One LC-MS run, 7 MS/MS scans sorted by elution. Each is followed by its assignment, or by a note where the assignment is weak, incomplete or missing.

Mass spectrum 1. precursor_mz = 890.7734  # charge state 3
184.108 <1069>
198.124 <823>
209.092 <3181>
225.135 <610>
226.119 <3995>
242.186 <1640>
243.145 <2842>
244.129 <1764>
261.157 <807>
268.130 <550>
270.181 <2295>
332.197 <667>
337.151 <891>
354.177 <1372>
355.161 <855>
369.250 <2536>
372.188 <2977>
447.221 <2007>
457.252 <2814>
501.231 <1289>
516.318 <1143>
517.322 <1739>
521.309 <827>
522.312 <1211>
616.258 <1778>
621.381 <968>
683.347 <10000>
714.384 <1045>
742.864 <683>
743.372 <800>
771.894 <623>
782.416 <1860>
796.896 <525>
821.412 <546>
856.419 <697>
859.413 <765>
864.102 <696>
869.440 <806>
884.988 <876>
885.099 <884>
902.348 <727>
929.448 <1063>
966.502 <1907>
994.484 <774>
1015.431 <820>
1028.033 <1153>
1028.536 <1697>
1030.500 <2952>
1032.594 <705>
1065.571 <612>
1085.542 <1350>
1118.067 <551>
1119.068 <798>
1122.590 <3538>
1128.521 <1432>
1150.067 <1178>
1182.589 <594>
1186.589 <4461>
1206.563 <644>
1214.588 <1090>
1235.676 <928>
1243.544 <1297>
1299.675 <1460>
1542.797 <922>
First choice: NKEEN[Deamidated]GNDLIDKIGVTM[Oxidation]VPEGPAGR
Reliability: 0.99
Bonds covered: 15 of 24; Source protein: Extracellular solute-binding protein family 1 (Cthe_1020, A3DE73); Protein's organism: Acetivibrio thermocellus
Peak assignments:
184.108 <1069> (?)
198.124 <823> (?)
209.092 <3181> (?)
225.135 <610> (b2-H2O)
226.119 <3995> (b2-NH3)
242.186 <1640> (int(KI))
243.145 <2842> (b2)
244.129 <1764> (int(DK))
261.157 <807> (?)
268.130 <550> (?)
270.181 <2295> (int(IGV))
332.197 <667> (?)
337.151 <891> (?)
354.177 <1372> (b3-H2O)
355.161 <855> (b3-NH3)
369.250 <2536> (?)
372.188 <2977> (b3)
447.221 <2007> (?)
457.252 <2814> (y5)
501.231 <1289> (b4)
516.318 <1143> (?)
517.322 <1739> (?)
521.309 <827> (?)
522.312 <1211> (?)
616.258 <1778> (b5)
621.381 <968> (?)
683.347 <10000> (y7)
714.384 <1045> (y14++)
742.864 <683> (b13++)
743.372 <800> (b13++ 13C)
771.894 <623> (y15++)
782.416 <1860> (y8)
796.896 <525> (?)
821.412 <546> (?)
856.419 <697> (?)
859.413 <765> (?)
864.102 <696> (?)
869.440 <806> (parent-CH4SO+++)
884.988 <876> (y17++)
885.099 <884> (parent-NH3+++)
902.348 <727> (b8)
929.448 <1063> (y9)
966.502 <1907> (y10-CH4SO)
994.484 <774> (b18++)
1015.431 <820> (b9)
1028.033 <1153> (y20++)
1028.536 <1697> (y20++ 13C)
1030.500 <2952> (y10)
1032.594 <705> (?)
1065.571 <612> (y11-CH4SO)
1085.542 <1350> (y21++)
1118.067 <551> (y22-CH4SO++)
1119.068 <798> (?)
1122.590 <3538> (y12-CH4SO)
1128.521 <1432> (b10)
1150.067 <1178> (y22++)
1182.589 <594> (y23-CH4SO++)
1186.589 <4461> (y12)
1206.563 <644> (?)
1214.588 <1090> (y23++)
1235.676 <928> (y13-CH4SO)
1243.544 <1297> (b11)
1299.675 <1460> (y13)
1542.797 <922> (y15)

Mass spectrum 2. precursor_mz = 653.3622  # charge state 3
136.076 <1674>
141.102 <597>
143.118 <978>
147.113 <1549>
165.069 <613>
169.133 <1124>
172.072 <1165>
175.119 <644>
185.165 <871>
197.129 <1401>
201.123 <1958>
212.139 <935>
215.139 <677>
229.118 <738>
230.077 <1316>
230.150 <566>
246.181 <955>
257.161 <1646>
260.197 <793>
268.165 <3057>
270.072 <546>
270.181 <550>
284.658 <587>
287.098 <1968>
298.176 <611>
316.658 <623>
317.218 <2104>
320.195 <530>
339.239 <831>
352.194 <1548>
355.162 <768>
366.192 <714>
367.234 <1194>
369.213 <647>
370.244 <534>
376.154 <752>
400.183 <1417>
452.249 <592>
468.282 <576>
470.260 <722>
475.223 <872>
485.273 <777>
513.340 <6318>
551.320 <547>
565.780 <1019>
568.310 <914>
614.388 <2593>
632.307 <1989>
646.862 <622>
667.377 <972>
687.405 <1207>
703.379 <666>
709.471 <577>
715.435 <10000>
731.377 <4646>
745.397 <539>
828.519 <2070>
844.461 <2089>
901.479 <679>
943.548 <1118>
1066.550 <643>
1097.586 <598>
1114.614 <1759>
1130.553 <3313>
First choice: [Carbamidomethyl]-AKLDM[Oxidation]VLGNDITTPVAVK
Reliability: 0.45
Not ruled out: AK[Carbamidomethyl]LDM[Oxidation]VLGNDITTPVAVK (0.25)
Positional isomers that this scan does not fully resolve.
Peak assignments (first sequence):
136.076 <1674> (?)
141.102 <597> (?)
143.118 <978> (?)
147.113 <1549> (y1)
165.069 <613> (?)
169.133 <1124> (int(PV-CO))
172.072 <1165> (int(GN))
175.119 <644> (?)
185.165 <871> (?)
197.129 <1401> (int(PV))
201.123 <1958> (int(LD-CO))
212.139 <935> (?)
215.139 <677> (int(IT))
229.118 <738> (int(LD))
230.077 <1316> (int(ND))
230.150 <566> (?)
246.181 <955> (y2)
257.161 <1646> (b2)
260.197 <793> (?)
268.165 <3057> (int(PVA))
270.072 <546> (?)
270.181 <550> (int(VLG))
284.658 <587> (?)
287.098 <1968> (int(GND))
298.176 <611> (int(TPV))
316.658 <623> (b5++)
317.218 <2104> (y3)
320.195 <530> (?)
339.239 <831> (?)
352.194 <1548> (?)
355.162 <768> (?)
366.192 <714> (b6++)
367.234 <1194> (int(PVAV))
369.213 <647> (int(TPVA))
370.244 <534> (b3)
376.154 <752> (int(LDM[Oxidation]))
400.183 <1417> (int(LGND))
452.249 <592> (?)
468.282 <576> (?)
470.260 <722> (?)
475.223 <872> (int(LDM[Oxidation]V))
485.273 <777> (b4)
513.340 <6318> (y5)
551.320 <547> (?)
565.780 <1019> (b10++)
568.310 <914> (b5-CH4SO)
614.388 <2593> (y6)
632.307 <1989> (b5)
646.862 <622> (?)
667.377 <972> (b6-CH4SO)
687.405 <1207> (?)
703.379 <666> (a6)
709.471 <577> (?)
715.435 <10000> (y7)
731.377 <4646> (b6)
745.397 <539> (?)
828.519 <2070> (y8)
844.461 <2089> (b7)
901.479 <679> (b8)
943.548 <1118> (y9)
1066.550 <643> (b10-CH4SO)
1097.586 <598> (y11-NH3)
1114.614 <1759> (y11)
1130.553 <3313> (b10)

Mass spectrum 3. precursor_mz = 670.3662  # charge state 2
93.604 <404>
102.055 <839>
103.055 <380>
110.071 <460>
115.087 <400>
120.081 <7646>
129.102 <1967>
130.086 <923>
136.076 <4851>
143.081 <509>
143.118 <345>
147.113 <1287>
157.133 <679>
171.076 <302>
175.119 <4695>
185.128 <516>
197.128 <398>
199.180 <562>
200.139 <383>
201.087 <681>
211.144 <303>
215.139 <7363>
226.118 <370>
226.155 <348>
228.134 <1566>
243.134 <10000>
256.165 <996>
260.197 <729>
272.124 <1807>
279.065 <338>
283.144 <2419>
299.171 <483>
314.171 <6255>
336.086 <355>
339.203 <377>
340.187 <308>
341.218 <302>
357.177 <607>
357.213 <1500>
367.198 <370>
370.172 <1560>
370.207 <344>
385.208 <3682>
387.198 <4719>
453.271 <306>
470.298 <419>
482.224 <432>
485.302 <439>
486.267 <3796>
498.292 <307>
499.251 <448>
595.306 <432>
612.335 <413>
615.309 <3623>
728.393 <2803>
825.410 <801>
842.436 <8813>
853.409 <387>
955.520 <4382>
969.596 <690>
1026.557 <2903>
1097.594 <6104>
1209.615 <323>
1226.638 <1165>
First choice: IEAAINLEE[Methyl]PAR
Reliability: 0.85
Bonds covered: 9 of 11
Peak assignments:
93.604 <404> (?)
102.055 <839> (immonium E)
103.055 <380> (?)
110.071 <460> (?)
115.087 <400> (int(AA-CO))
120.081 <7646> (?)
129.102 <1967> (?)
130.086 <923> (?)
136.076 <4851> (?)
143.081 <509> (int(AA))
143.118 <345> (?)
147.113 <1287> (?)
157.133 <679> (int(AI-CO))
171.076 <302> (?)
175.119 <4695> (y1)
185.128 <516> (int(AI))
197.128 <398> (?)
199.180 <562> (?)
200.139 <383> (int(IN-CO))
201.087 <681> (int(EA))
211.144 <303> (?)
215.139 <7363> (a2)
226.118 <370> (?)
226.155 <348> (?)
228.134 <1566> (int(IN))
243.134 <10000> (b2)
256.165 <996> (int(AAI))
260.197 <729> (?)
272.124 <1807> (int(EAA))
279.065 <338> (?)
283.144 <2419> (?)
299.171 <483> (int(AIN))
314.171 <6255> (b3)
336.086 <355> (?)
339.203 <377> (?)
340.187 <308> (?)
341.218 <302> (int(INL))
357.177 <607> (int(NLE))
357.213 <1500> (a4)
367.198 <370> (b4-H2O)
370.172 <1560> (?)
370.207 <344> (int(AAIN))
385.208 <3682> (b4)
387.198 <4719> (?)
453.271 <306> (?)
470.298 <419> (a5)
482.224 <432> (?)
485.302 <439> (?)
486.267 <3796> (y4)
498.292 <307> (b5)
499.251 <448> (?)
595.306 <432> (b6-NH3)
612.335 <413> (b6)
615.309 <3623> (y5)
728.393 <2803> (y6)
825.410 <801> (y7-NH3)
842.436 <8813> (y7)
853.409 <387> (?)
955.520 <4382> (y8)
969.596 <690> (?)
1026.557 <2903> (y9)
1097.594 <6104> (y10)
1209.615 <323> (y11-NH3)
1226.638 <1165> (y11)

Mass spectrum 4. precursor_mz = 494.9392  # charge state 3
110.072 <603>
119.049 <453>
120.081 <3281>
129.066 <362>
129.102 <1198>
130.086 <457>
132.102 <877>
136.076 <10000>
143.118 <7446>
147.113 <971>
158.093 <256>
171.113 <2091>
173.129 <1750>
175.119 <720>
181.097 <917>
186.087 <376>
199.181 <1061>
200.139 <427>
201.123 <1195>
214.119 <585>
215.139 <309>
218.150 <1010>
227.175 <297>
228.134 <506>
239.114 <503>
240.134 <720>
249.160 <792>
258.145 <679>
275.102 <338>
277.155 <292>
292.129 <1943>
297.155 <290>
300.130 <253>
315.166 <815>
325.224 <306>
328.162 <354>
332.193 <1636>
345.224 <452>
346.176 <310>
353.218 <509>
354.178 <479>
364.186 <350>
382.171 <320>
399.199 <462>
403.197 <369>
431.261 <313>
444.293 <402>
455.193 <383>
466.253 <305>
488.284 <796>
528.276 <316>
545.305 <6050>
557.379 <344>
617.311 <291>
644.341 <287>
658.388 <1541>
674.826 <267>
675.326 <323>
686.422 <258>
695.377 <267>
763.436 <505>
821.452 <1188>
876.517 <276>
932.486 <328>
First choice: GLSLYQYIGGVNAK
Reliability: 0.99
Bonds covered: 10 of 13; Source protein: Enolase (eno, A3DBQ5); Protein's organism: Acetivibrio thermocellus
Peak assignments:
110.072 <603> (?)
119.049 <453> (?)
120.081 <3281> (?)
129.066 <362> (?)
129.102 <1198> (y1-H2O)
130.086 <457> (y1-NH3)
132.102 <877> (?)
136.076 <10000> (immonium Y)
143.118 <7446> (a2)
147.113 <971> (y1)
158.093 <256> (int(NA-CO))
171.113 <2091> (b2)
173.129 <1750> (?)
175.119 <720> (?)
181.097 <917> (?)
186.087 <376> (int(NA))
199.181 <1061> (?)
200.139 <427> (y2-H2O)
201.123 <1195> (y2-NH3)
214.119 <585> (int(VN))
215.139 <309> (?)
218.150 <1010> (y2)
227.175 <297> (?)
228.134 <506> (int(IGG))
239.114 <503> (?)
240.134 <720> (b3-H2O)
249.160 <792> (int(LY-CO))
258.145 <679> (b3)
275.102 <338> (?)
277.155 <292> (int(LY))
292.129 <1943> (int(YQ))
297.155 <290> (?)
300.130 <253> (?)
315.166 <815> (y3-NH3)
325.224 <306> (?)
328.162 <354> (int(GGVN))
332.193 <1636> (y3)
345.224 <452> (?)
346.176 <310> (int(SLY-H2O))
353.218 <509> (b4-H2O)
354.178 <479> (?)
364.186 <350> (int(SLY))
382.171 <320> (?)
399.199 <462> (?)
403.197 <369> (?)
431.261 <313> (y4)
444.293 <402> (?)
455.193 <383> (int(YQY))
466.253 <305> (?)
488.284 <796> (y5)
528.276 <316> (y6-NH3)
545.305 <6050> (y6)
557.379 <344> (?)
617.311 <291> (?)
644.341 <287> (b6-H2O)
658.388 <1541> (y7)
674.826 <267> (?)
675.326 <323> (?)
686.422 <258> (?)
695.377 <267> (?)
763.436 <505> (?)
821.452 <1188> (y8)
876.517 <276> (?)
932.486 <328> (y9-NH3)

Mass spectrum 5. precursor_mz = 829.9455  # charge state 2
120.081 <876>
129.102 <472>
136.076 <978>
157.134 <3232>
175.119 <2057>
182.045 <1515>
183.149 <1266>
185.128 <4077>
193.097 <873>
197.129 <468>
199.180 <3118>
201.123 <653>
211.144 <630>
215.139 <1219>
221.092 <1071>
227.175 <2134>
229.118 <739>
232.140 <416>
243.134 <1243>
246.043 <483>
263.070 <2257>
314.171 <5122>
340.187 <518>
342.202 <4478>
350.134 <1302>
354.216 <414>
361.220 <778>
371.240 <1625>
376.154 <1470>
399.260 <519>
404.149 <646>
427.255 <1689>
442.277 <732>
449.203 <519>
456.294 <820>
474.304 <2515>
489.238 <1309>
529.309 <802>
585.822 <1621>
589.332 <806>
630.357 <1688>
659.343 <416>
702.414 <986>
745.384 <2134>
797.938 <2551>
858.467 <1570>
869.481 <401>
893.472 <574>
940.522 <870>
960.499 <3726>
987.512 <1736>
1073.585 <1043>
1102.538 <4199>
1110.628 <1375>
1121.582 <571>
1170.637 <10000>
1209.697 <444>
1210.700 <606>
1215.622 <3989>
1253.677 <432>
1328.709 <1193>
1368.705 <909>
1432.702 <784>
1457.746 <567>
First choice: ILEMPIEELDLSVR via the M+2 peak
Reliability: 0.90
Bonds covered: 9 of 13; Source protein: DNA-directed RNA polymerase subunit alpha (rpoA, F4LSW3); Protein's organism: Tepidanaerobacter acetatoxydans
Peak assignments:
120.081 <876> (?)
129.102 <472> (?)
136.076 <978> (?)
157.134 <3232> (?)
175.119 <2057> (y1)
182.045 <1515> (?)
183.149 <1266> (?)
185.128 <4077> (?)
193.097 <873> (?)
197.129 <468> (?)
199.180 <3118> (a2)
201.123 <653> (?)
211.144 <630> (?)
215.139 <1219> (?)
221.092 <1071> (?)
227.175 <2134> (b2)
229.118 <739> (?)
232.140 <416> (?)
243.134 <1243> (?)
246.043 <483> (?)
263.070 <2257> (?)
314.171 <5122> (?)
340.187 <518> (int(PIE))
342.202 <4478> (int(LDL))
350.134 <1302> (?)
354.216 <414> (?)
361.220 <778> (y3)
371.240 <1625> (?)
376.154 <1470> (?)
399.260 <519> (?)
404.149 <646> (?)
427.255 <1689> (?)
442.277 <732> (?)
449.203 <519> (?)
456.294 <820> (y4-H2O)
474.304 <2515> (y4)
489.238 <1309> (?)
529.309 <802> (?)
585.822 <1621> (y10++)
589.332 <806> (y5)
630.357 <1688> (?)
659.343 <416> (?)
702.414 <986> (y6)
745.384 <2134> (?)
797.938 <2551> (?)
858.467 <1570> (?)
869.481 <401> (?)
893.472 <574> (?)
940.522 <870> (?)
960.499 <3726> (y8)
987.512 <1736> (?)
1073.585 <1043> (y9)
1102.538 <4199> (?)
1110.628 <1375> (?)
1121.582 <571> (?)
1170.637 <10000> (y10)
1209.697 <444> (?)
1210.700 <606> (?)
1215.622 <3989> (?)
1253.677 <432> (?)
1328.709 <1193> (?)
1368.705 <909> (?)
1432.702 <784> (?)
1457.746 <567> (?)

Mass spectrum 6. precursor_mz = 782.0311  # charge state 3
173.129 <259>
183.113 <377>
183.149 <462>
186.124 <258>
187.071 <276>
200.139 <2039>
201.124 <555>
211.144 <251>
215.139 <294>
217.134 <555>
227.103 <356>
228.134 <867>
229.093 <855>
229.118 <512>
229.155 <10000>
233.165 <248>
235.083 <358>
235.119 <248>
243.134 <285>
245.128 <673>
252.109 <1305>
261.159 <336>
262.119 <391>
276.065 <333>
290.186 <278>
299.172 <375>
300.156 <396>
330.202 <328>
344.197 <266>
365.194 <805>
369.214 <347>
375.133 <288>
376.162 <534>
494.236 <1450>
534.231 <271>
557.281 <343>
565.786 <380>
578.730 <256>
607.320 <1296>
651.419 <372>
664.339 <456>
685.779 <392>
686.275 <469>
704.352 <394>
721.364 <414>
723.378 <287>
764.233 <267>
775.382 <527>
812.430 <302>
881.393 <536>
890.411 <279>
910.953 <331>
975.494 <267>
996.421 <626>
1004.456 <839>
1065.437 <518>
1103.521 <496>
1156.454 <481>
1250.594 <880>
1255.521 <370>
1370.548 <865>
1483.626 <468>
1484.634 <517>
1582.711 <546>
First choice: NHLEIGGC[Carbamidomethyl]DC[Carbamidomethyl]VDLVNNFGTPL
Reliability: 0.99
Bonds covered: 15 of 20; Source protein: Diaminopimelate decarboxylase (lysA, A3DD89); Protein's organism: Acetivibrio thermocellus
Peak assignments:
173.129 <259> (?)
183.113 <377> (?)
183.149 <462> (?)
186.124 <258> (?)
187.071 <276> (?)
200.139 <2039> (?)
201.124 <555> (int(DL-CO))
211.144 <251> (y2-H2O)
215.139 <294> (int(LE-CO))
217.134 <555> (?)
227.103 <356> (?)
228.134 <867> (int(IGG))
229.093 <855> (int(NN))
229.118 <512> (int(DL))
229.155 <10000> (y2)
233.165 <248> (?)
235.083 <358> (b2-NH3)
235.119 <248> (?)
243.134 <285> (int(LE))
245.128 <673> (?)
252.109 <1305> (b2)
261.159 <336> (?)
262.119 <391> (int(NF))
276.065 <333> (int(C[Carbamidomethyl]D))
290.186 <278> (?)
299.172 <375> (?)
300.156 <396> (int(EIG))
330.202 <328> (y3)
344.197 <266> (?)
365.194 <805> (b3)
369.214 <347> (y4-H2O)
375.133 <288> (int(DC[Carbamidomethyl]V))
376.162 <534> (int(NNF))
494.236 <1450> (b4)
534.231 <271> (?)
557.281 <343> (?)
565.786 <380> (?)
578.730 <256> (b10++)
607.320 <1296> (b5)
651.419 <372> (?)
664.339 <456> (b6)
685.779 <392> (b12++)
686.275 <469> (b12++ 13C)
704.352 <394> (?)
721.364 <414> (b7)
723.378 <287> (?)
764.233 <267> (?)
775.382 <527> (?)
812.430 <302> (?)
881.393 <536> (b8)
890.411 <279> (?)
910.953 <331> (?)
975.494 <267> (?)
996.421 <626> (b9)
1004.456 <839> (?)
1065.437 <518> (?)
1103.521 <496> (?)
1156.454 <481> (b10)
1250.594 <880> (?)
1255.521 <370> (b11)
1370.548 <865> (b12)
1483.626 <468> (b13)
1484.634 <517> (b13 13C)
1582.711 <546> (b14)

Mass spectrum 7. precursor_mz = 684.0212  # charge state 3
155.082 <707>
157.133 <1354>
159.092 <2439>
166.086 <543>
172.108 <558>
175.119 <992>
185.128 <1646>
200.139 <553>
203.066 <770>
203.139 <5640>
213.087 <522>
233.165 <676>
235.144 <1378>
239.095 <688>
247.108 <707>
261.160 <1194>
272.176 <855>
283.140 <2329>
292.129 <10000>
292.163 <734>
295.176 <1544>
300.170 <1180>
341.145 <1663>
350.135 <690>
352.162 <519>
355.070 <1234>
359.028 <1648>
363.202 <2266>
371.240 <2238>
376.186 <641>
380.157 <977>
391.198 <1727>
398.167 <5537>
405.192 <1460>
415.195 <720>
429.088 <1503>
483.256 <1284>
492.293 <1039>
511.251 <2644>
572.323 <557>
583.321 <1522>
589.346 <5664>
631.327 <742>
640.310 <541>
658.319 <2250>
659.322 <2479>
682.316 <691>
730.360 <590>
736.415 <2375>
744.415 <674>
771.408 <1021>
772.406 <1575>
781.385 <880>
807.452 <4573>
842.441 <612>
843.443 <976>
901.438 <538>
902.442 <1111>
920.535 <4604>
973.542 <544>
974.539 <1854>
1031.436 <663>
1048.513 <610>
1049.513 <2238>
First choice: SDFPNQ[Deamidated]INNVLAFPGIFR
Reliability: 0.25
Not ruled out: SDFPNQIN[Deamidated]NVLAFPGIFR (0.25); SDFPN[Deamidated]QINNVLAFPGIFR (0.25); SDFPNQINN[Deamidated]VLAFPGIFR (0.20)
Positional isomers that this scan does not fully resolve.
Peak assignments (first sequence):
155.082 <707> (?)
157.133 <1354> (?)
159.092 <2439> (?)
166.086 <543> (?)
172.108 <558> (?)
175.119 <992> (y1)
185.128 <1646> (?)
200.139 <553> (?)
203.066 <770> (b2)
203.139 <5640> (?)
213.087 <522> (?)
233.165 <676> (?)
235.144 <1378> (?)
239.095 <688> (?)
247.108 <707> (?)
261.160 <1194> (?)
272.176 <855> (?)
283.140 <2329> (?)
292.129 <10000> (?)
292.163 <734> (?)
295.176 <1544> (y5++)
300.170 <1180> (?)
341.145 <1663> (int(PNQ[Deamidated]))
350.135 <690> (b3)
352.162 <519> (?)
355.070 <1234> (?)
359.028 <1648> (?)
363.202 <2266> (?)
371.240 <2238> (?)
376.186 <641> (?)
380.157 <977> (?)
391.198 <1727> (?)
398.167 <5537> (?)
405.192 <1460> (?)
415.195 <720> (?)
429.088 <1503> (?)
483.256 <1284> (?)
492.293 <1039> (y4)
511.251 <2644> (?)
572.323 <557> (y5-NH3)
583.321 <1522> (?)
589.346 <5664> (y5)
631.327 <742> (?)
640.310 <541> (?)
658.319 <2250> (?)
659.322 <2479> (?)
682.316 <691> (int(PNQ[Deamidated]INN))
730.360 <590> (?)
736.415 <2375> (y6)
744.415 <674> (?)
771.408 <1021> (?)
772.406 <1575> (?)
781.385 <880> (?)
807.452 <4573> (y7)
842.441 <612> (y15-NH3++)
843.443 <976> (?)
901.438 <538> (?)
902.442 <1111> (?)
920.535 <4604> (y8)
973.542 <544> (?)
974.539 <1854> (?)
1031.436 <663> (b9)
1048.513 <610> (?)
1049.513 <2238> (?)

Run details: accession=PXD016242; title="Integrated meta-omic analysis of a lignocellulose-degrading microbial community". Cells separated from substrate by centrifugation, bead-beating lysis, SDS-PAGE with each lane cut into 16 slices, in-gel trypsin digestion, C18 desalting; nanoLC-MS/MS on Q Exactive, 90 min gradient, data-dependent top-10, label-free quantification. Sample conditions: organism: SEM1b microbial consortium (Ruminiclostridium thermocellum, Coprothermobacter proteolyticus, Methanothermobacter thermautotrophicus and others); material: cells from culture; medium: spruce cellulose medium; time: 38 h. Digestion protease: trypsin. The instrument in this experiment was Q Exactive; ions were fragmented by HCD.